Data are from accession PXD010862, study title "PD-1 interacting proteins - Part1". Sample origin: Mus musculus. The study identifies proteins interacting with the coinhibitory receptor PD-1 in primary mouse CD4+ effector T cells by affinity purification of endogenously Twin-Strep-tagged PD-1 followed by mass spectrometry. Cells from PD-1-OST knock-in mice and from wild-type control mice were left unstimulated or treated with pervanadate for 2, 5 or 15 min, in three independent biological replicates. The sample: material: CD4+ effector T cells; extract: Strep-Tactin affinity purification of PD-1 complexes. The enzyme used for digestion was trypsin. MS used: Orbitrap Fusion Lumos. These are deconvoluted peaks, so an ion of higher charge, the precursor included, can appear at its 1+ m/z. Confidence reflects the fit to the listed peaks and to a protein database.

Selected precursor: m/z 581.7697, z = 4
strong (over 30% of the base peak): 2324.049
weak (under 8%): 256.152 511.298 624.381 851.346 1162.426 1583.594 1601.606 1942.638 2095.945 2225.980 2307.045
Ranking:
#1 VEDMAELTC[Carbamidomethyl]LNEASVLHNLK plus a calcium ion in place of two protons (+37.947 Da), site not determined (confidence 40%)
Interpreted peaks: p = 2324.05; y18 = 2095.95; b14 = 1601.61; y4 = 511.30; b14-H2O = 1583.59; y5 = 624.38; y4 2+ = 256.15